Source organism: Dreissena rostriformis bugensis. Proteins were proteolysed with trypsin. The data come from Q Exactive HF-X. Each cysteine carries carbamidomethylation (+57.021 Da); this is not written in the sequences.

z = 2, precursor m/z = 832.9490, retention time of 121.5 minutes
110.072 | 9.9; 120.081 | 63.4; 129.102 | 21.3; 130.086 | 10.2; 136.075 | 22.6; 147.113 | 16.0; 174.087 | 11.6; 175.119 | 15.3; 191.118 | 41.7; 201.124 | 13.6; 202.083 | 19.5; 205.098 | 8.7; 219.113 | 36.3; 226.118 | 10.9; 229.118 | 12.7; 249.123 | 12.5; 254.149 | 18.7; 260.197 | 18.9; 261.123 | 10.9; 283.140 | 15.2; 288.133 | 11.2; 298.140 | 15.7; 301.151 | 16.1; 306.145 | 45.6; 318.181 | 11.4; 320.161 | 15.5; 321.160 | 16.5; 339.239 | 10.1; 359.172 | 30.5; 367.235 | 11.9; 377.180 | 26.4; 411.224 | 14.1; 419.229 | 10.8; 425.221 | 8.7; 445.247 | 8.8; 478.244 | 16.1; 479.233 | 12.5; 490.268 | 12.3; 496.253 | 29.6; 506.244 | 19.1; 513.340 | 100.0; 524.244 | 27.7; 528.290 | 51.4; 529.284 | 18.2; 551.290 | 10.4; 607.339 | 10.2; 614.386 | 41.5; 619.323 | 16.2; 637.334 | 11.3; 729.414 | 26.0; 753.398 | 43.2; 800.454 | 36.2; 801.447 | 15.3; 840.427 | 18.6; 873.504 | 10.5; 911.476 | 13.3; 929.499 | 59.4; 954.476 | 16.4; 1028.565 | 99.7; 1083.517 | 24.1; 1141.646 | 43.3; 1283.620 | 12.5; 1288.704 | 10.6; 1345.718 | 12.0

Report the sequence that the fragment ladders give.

The neutral mass of the precursor (m/z 832.9490, 2+) is 1663.883 Da.

Series: y; read from: C-terminus; start: water plus a proton (19.018):
y1 147.113: +128.095 = K
y2 260.197: +113.084 = L/I
y 513.340: +253.143 = tentatively P + R, order unknown
y 614.386: +101.046 = T
y 729.414: +115.028 = D
y 800.454: +71.040 = A
y 929.499: +129.045 = E
y 1028.565: +99.066 = V
y 1141.646: +113.081 = L/I
y 1288.704: +147.058 = F
Whole peptide (MH+) minus the last y ion: 376.19 = residues left unassigned

b ladder from the N-terminus, baseline proton = 1.007:
b2 219.113: +218.106 = tentatively A + F, order unknown
b3 320.161: +101.048 = T
b4 377.180: +57.019 = G
b5 524.244: +147.064 = F
b6 637.334: +113.090 = L/I

Combined: [218.106 Da]TGFLVEADT[253.143 Da]LK. These steps give only the mass of each gap. Any L could be I.

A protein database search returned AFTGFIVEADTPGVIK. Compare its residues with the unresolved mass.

The gap of 218.106 is AF, calculated 218.106.
The gap of 253.143 is PGV, calculated 253.143.
Total: 1663.882 Da calculated, 1663.883 Da from the precursor.

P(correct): 99%
Peak labels:
147.113,y1+
260.197,y2+
513.340,y5+
614.386,y6+
729.414,y7+
800.454,y8+
929.499,y9+
1028.565,y10+
1141.646,y11+
1288.704,y12+
219.113,b2+
320.161,b3+
377.180,b4+
524.244,b5+
637.334,b6+
129.102,y1-H2O+
130.086,y1-NH3+
911.476,y9-H2O+
359.172,b4-H2O+
506.244,b5-H2O+
619.323,b6-H2O+
191.118,a2+
496.253,a5+
201.124,internal VE-CO
205.098,internal GF
229.118,internal VE
249.123,internal FT
254.149,internal PGV
288.133,internal FTG-H2O
306.145,internal FTG
318.181,internal GFI
367.235,internal PGVI
419.229,internal TGFI
120.081,F immonium